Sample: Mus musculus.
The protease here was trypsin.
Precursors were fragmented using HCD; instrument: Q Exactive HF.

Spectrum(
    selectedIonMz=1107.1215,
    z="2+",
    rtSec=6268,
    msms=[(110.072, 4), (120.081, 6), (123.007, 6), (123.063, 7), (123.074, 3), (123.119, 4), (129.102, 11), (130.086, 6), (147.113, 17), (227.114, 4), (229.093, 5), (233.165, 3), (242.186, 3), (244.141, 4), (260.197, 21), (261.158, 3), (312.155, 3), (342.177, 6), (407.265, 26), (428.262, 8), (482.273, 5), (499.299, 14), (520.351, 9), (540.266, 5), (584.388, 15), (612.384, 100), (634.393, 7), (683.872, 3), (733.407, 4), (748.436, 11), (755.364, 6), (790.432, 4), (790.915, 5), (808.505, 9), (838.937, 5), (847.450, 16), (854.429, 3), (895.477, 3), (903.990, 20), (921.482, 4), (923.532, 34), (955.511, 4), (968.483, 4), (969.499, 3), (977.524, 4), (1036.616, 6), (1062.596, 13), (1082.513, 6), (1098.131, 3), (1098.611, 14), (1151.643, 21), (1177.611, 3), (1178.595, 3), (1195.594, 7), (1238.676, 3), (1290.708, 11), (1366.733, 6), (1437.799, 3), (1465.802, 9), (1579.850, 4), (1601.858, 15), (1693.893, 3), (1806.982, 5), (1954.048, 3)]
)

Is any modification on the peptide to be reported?
The answer is no.

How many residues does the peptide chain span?
It has 20 residues.

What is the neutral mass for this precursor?
Applying (m/z − 1.00728) × 2 yields 2212.228 Da.

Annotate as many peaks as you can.
147.113 -> y1; 260.197 -> y2; 407.265 -> y3; 520.351 -> y4; 634.393 -> y5; 748.436 -> y6; 1062.596 -> y9; 1290.708 -> y11; 1601.858 -> y14; 244.141 -> b2; 428.262 -> b4; 499.299 -> b5; 612.384 -> b6; 808.505 -> b8; 923.532 -> b9; 1036.616 -> b10; 1151.643 -> b11; 1238.676 -> b12; 1366.733 -> b13; 683.872 -> b13^2+; 1465.802 -> b14; 733.407 -> b14^2+; 1579.850 -> b15; 790.432 -> b15^2+; 1693.893 -> b16; 847.450 -> b16^2+; 1806.982 -> b17; 903.990 -> b17^2+; 1954.048 -> b18; 977.524 -> b18^2+; 129.102 -> y1-18; 130.086 -> y1-17; 242.186 -> y2-18; 227.114 -> b2-17; 482.273 -> b5-17; 838.937 -> b16-17^2+; 895.477 -> b17-17^2+; 584.388 -> a6; 1437.799 -> a14; 1098.611 -> parent-17^2+; 229.093 -> int NN; 233.165 -> int LF-28; 261.158 -> int LF; 312.155 -> int PVD; 342.177 -> int QVN; 540.266 -> int PVDLD; 120.081 -> immonium F

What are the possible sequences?
SRAIAIPVDLDSQVNNLFLK [very high]